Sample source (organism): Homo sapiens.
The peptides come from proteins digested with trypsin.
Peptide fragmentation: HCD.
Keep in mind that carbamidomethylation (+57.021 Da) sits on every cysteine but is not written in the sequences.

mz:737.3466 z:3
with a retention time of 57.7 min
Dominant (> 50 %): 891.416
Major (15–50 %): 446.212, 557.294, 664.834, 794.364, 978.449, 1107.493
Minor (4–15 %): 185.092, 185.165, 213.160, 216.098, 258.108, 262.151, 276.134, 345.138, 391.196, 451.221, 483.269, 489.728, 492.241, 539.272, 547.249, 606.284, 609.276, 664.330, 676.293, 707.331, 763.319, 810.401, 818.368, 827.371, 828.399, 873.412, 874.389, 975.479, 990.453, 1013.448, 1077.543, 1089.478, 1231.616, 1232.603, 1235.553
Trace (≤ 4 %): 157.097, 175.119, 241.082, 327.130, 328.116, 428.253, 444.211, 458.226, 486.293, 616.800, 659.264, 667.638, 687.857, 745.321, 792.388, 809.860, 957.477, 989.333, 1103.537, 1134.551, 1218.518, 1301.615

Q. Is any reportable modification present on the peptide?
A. No modification to report.

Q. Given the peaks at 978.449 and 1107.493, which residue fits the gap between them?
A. gap=129.044; residue=glutamate (E); residue mass=129.043

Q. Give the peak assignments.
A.
int PS-CO	157.10
y1	175.12
int PS	185.09
a2	185.17
b2	213.16
int SQ	216.10
int QE	258.11
y2	262.15
int FQ	276.13
y3	391.20
b4	428.25
y8++	446.21
int LSQE	458.23
y9++	489.73
y4	492.24
int PSSFQ	547.25
b5	557.29
y5	606.28
y11-H2O++	609.28
int PSSFQE	676.29
y6	707.33
y7	794.36
b8-H2O	810.40
y15-H2O++	818.37
y15++	827.37
y8-H2O	873.41
y8-NH3	874.39
y8	891.42
b9-H2O	957.48
b9	975.48
y9	978.45
y10-H2O	1089.48
b10	1103.54
y10	1107.49
y11-NH3	1218.52
y11	1235.55

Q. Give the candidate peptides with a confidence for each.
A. VLSQEPSSFQESPSTNTESR 0.99

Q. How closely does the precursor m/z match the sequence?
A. The m/z should be 737.3451 in theory, so the error is +2.0 ppm.

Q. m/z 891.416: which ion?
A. m/z 891.416 is due to y8, that is, the last 8 residues (PSTNTESR), charge 1+.